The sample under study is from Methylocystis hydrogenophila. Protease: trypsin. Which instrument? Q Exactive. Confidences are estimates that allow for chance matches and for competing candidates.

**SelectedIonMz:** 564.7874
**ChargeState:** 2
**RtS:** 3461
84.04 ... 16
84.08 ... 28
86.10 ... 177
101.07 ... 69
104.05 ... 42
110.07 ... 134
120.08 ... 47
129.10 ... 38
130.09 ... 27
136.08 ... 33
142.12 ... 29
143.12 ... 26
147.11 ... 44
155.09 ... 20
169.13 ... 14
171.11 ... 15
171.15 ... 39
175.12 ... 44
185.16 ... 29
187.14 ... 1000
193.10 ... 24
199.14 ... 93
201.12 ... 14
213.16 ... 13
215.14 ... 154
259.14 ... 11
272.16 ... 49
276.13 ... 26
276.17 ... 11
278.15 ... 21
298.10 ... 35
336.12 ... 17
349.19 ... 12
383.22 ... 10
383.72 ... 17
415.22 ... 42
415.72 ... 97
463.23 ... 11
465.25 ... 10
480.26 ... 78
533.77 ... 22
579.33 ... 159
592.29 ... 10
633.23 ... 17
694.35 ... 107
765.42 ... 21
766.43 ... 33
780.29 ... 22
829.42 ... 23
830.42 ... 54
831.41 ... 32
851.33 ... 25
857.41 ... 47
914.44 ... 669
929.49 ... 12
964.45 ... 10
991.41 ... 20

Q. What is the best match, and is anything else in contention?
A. {"TIGYDVGFTR": "very high, 99%"}

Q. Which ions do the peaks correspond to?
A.
imm(L/I)	86.10
imm(F)	120.08
imm(Y)	136.08
int(IG-CO)	143.12
int(IG)	171.11
y1	175.12
a2	187.14
b2	215.14
y2-NH3	259.14
b3	272.16
y2	276.17
int(GYD)	336.12
y4-NH3	463.23
y4	480.26
y5	579.33
y6	694.35
y7	857.41
y8	914.44
Probably co-isolated: HC[+57.0215]FGMFAMK/2 at m/z 564.74, with y1 147.11, y2 278.15, b2 298.10, y3 349.19, b5 633.23, b6 780.29, b7 851.33, y8 991.41